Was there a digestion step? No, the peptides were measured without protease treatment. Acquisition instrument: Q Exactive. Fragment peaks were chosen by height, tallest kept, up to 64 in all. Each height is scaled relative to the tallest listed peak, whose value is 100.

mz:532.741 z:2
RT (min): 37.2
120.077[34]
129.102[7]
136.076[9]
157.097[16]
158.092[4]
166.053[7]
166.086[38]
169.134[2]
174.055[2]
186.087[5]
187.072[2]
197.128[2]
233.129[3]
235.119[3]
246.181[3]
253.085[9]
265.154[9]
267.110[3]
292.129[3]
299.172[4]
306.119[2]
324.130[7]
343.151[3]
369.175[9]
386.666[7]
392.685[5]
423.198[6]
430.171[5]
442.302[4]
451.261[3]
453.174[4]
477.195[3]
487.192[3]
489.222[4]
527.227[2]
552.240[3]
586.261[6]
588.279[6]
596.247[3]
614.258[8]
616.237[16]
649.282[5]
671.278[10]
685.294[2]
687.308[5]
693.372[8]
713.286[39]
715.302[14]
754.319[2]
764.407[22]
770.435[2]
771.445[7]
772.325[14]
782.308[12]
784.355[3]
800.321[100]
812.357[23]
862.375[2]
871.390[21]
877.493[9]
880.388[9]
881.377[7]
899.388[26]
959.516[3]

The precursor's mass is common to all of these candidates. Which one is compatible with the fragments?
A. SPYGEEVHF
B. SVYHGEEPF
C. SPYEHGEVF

Selected: C, SPYEHGEVF. Number of matched b and y ions: 4 for A, 4 for B and 10 for C.

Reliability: 99%
Annotation:
136.08	Imm-Y
157.10	a2
166.09	y1
187.07	internal GE
265.15	y2
267.11	internal EH
306.12	internal EHG-H2O
324.13	internal EHG
423.20	internal HGEV
430.17	internal YEH
453.17	internal EHGE
477.20	b4
487.19	internal YEHG
489.22	y8++
527.23	internal PYEH
586.26	a5
588.28	y5
596.25	b5-H2O
614.26	b5
671.28	b6
713.29	internal PYEHGE
772.33	a7
782.31	b7-H2O
800.32	b7
862.38	y7-H2O
871.39	a8
880.39	y7
881.38	b8-H2O
899.39	b8